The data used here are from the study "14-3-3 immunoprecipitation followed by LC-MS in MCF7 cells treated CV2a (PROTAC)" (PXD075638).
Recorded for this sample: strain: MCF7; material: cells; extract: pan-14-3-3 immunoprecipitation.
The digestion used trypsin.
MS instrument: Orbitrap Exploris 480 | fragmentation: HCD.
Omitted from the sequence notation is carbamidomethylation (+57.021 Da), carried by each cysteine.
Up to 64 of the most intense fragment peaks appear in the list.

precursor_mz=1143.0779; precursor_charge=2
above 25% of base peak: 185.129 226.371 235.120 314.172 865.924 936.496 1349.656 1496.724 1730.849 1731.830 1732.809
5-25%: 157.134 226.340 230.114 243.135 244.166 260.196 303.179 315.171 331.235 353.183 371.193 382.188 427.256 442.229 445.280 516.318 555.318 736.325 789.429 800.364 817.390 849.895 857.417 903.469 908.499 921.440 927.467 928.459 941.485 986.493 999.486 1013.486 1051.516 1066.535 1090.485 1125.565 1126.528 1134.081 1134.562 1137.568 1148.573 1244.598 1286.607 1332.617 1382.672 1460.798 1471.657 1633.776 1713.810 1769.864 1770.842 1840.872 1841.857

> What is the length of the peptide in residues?
20 residues.

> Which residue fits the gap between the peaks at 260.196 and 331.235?
A gap of 71.039 fits alanine (A), residue mass 71.037.

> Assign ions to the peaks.
m/z 260.196: y2
m/z 331.235: y3
m/z 445.280: y4
m/z 516.318: y5
m/z 903.469: y8
m/z 1066.535: y9
m/z 1137.568: y10
m/z 1349.656: y12
m/z 1496.724: y13
m/z 1633.776: y14
m/z 817.390: y14 2+
m/z 1730.849: y15
m/z 865.924: y15 2+
m/z 986.493: y17 2+
m/z 185.129: b2
m/z 314.172: b3
m/z 427.256: b4
m/z 555.318: b5
m/z 789.429: b7
m/z 936.496: b8
m/z 1148.573: b10
m/z 1382.672: b12
m/z 1769.864: b15
m/z 1840.872: b16
m/z 1013.486: b18 2+
m/z 1332.617: y12-NH3
m/z 1713.810: y15-NH3
m/z 857.417: y15-NH3 2+
m/z 1841.857: y16-NH3
m/z 921.440: y16-NH3 2+
m/z 157.134: a2
m/z 908.499: a8
m/z 1134.081: precursor-H2O 2+
m/z 1134.562: precursor-NH3 2+
m/z 235.120: int(PH)
m/z 243.135: int(IE)
m/z 353.183: int(ELQ-H2O)
m/z 371.193: int(ELQ)
m/z 382.188: int(PHF)

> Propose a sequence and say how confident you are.
1. AIELQPHFPDAYCNLANALK: 99%